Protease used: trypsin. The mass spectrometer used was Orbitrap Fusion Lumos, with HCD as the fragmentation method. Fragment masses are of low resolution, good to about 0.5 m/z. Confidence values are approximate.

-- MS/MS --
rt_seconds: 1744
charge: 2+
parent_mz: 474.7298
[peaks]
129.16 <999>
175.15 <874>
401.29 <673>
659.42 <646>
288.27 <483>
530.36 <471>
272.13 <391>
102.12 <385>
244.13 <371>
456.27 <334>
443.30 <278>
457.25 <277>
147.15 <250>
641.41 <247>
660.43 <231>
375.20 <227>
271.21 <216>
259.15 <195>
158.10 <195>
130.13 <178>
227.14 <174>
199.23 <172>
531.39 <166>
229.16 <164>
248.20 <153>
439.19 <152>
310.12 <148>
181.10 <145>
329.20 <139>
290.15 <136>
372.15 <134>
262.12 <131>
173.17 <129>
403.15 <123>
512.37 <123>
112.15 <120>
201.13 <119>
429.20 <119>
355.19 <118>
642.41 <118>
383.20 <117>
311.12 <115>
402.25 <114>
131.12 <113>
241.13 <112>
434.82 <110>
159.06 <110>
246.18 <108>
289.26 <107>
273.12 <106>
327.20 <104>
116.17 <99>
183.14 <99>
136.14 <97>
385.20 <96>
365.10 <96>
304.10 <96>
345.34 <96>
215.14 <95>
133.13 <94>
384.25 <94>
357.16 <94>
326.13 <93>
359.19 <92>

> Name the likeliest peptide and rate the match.
EC[Carbamidomethyl]EELLR, probability 0.99

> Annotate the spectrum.
102.12	a1
158.10	y1-NH3
175.15	y1
262.12	a2
271.21	y2-NH3
272.13	b2-H2O
288.27	y2
290.15	b2
401.29	y3
402.25	y3 isotope
512.37	y4-H2O
530.36	y4
531.39	y4 isotope
641.41	y5-H2O
659.42	y5
660.43	y5 isotope

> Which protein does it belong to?
Intraflagellar transport protein 140 (Tb10.61.2260, Q388F5), residues 982 to 988.

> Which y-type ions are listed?
y1, y2, y3, y4 and y5.